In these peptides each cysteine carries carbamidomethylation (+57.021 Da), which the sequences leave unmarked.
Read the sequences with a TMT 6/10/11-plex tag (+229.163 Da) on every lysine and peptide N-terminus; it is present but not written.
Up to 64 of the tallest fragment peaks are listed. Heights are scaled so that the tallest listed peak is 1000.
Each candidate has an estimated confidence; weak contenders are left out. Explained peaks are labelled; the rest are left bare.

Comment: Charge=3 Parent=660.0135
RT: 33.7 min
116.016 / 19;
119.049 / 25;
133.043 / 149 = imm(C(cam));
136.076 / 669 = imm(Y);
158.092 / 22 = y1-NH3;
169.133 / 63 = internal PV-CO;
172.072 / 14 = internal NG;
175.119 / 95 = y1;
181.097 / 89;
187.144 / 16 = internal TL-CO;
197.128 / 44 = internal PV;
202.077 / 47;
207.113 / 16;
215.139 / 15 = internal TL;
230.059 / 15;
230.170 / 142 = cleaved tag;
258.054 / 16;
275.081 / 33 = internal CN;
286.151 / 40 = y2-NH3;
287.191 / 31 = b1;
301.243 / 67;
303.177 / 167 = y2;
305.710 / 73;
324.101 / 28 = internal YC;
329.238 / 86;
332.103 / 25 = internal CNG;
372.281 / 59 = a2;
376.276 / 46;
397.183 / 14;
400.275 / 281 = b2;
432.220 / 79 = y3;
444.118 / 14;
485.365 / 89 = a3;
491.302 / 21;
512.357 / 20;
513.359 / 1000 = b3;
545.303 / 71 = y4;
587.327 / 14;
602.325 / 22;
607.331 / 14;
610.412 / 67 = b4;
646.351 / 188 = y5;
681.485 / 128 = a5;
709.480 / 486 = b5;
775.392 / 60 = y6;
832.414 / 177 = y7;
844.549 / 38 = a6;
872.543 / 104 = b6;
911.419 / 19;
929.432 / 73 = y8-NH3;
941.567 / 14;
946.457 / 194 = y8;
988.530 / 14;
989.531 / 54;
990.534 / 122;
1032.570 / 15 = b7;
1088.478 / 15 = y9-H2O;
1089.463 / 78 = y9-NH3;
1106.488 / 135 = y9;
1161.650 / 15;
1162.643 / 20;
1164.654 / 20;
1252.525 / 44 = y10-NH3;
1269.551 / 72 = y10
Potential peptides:
- GLIPVYCNGETLEQR [confident, 99%]
PTMs: only the fixed ones | Chemical formula: C83[13C]4H141N22[15N]O27S | Theoretical neutral mass: 1977.0193 Da | Precursor error: -0.3 ppm | Intensity explained: 85% | Bonds covered: 14 of 14 | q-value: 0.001 | Order taken from the database: none

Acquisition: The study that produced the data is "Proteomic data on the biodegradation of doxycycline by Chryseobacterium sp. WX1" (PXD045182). The sample material stems from Chryseobacterium sp. P567. Proteolytic enzyme: trypsin. For these measurements the instrument was Orbitrap Exploris 480 and fragmentation was done by HCD.